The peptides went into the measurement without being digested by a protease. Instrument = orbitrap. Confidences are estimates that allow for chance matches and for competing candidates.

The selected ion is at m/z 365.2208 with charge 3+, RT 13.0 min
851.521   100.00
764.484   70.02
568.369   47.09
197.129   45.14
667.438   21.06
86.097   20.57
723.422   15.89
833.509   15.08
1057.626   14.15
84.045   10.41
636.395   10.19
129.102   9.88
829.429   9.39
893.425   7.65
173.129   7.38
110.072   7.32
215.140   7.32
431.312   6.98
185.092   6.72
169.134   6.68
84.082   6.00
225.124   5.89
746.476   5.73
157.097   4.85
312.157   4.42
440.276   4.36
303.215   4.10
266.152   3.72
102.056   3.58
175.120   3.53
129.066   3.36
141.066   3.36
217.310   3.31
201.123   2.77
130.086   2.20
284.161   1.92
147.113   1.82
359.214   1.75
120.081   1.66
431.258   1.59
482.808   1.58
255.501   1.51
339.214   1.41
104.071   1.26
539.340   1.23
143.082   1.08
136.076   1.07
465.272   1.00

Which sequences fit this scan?
ELSPVHKRK, near certain

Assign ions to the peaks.
851.521 y7 | 764.484 y6 | 568.369 y4 | 197.129 PV internal | 667.438 y5 | 86.097 Imm-L/I | 833.509 y7-H2O | 84.045 Imm-E-H2O | 129.102 y1-H2O | 173.129 LS-CO internal | 110.072 Imm-H | 215.140 a2 | 431.312 y3 | 185.092 SP internal | 169.134 PV-CO internal | 84.082 Imm-K-NH3 | 225.124 b2-H2O | 157.097 SP-CO internal | 312.157 b3-H2O | 303.215 y2 | 266.152 SPV-H2O internal | 102.056 a1 | 201.123 LS internal | 130.086 y1-NH3 | 284.161 SPV internal | 147.113 y1 | 359.214 parent-H2O+++ | 482.808 y8++ | 255.501 y6+++ | 465.272 b8-H2O++